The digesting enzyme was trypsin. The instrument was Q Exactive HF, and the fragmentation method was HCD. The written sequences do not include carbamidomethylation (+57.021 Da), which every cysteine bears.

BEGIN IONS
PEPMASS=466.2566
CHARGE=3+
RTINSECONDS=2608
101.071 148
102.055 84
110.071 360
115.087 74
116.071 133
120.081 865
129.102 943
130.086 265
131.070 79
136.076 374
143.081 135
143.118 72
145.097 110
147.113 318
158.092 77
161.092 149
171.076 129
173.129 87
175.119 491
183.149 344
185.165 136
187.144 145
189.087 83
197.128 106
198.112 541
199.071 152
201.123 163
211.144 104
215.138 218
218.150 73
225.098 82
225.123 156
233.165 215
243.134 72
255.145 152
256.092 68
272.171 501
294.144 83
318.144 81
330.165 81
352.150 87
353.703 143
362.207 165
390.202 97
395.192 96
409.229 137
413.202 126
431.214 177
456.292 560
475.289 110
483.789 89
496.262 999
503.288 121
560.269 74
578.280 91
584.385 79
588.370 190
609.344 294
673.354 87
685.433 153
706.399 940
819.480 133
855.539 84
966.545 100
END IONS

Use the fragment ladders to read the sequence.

Neutral mass 1395.748 Da (precursor m/z 466.2566, 3+).

y series, read from the C-terminus, starting from water plus a proton (19.018):
y1 175.119: +156.101 = R
y2 272.171: +97.052 = P
y3 409.229: +137.058 = H
y4 496.262: +87.033 = S
y5 609.344: +113.082 = L/I
y6 706.399: +97.055 = P
y7 819.480: +113.081 = L/I
y8 966.545: +147.065 = F
From the last y ion to the whole peptide (MH+): 430.21 = a gap of unknown composition

b series, N-terminal residue first, counted from a proton (1.007):
b2 189.087: +188.080 = a gap that could be G + M, or S + T
b(n) 431.214: +242.127 = a gap that could be E + L/I, or K + N
b(n) 578.280: +147.066 = F

Putting the steps together: (188.080 Da)(242.127 Da)FLPLSHPR. This is not a full sequence. L is written for L/I.

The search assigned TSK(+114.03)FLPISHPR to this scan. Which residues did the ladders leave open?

TS accounts for the 188.080 gap (calc. 188.080).
K(+114.03) accounts for the 242.127 gap (calc. 242.127).
The peptide's calculated mass is 1395.751 Da.

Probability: 90%
Peak identities: 110.071: immonium H; 120.081: immonium F; 158.092: y1-NH3; 161.092: a2; 171.076: b2-H2O; 173.129: int. IS-CO; 175.119: y1; 183.149: int. LP-CO; 189.087: b2; 201.123: int. IS; 211.144: int. LP; 225.098: int. SH; 255.145: y2-NH3; 272.171: y2; 330.165: int. SK(+114.03); 353.703: y6^2+; 362.207: int. K(+114.03)F-CO; 390.202: int. K(+114.03)F; 409.229: y3; 413.202: b3-H2O; 431.214: b3; 496.262: y4; 503.288: int. K(+114.03)FL; 560.269: b4-H2O; 578.280: b4; 609.344: y5; 673.354: b5-H2O; 706.399: y6; 819.480: y7; 966.545: y8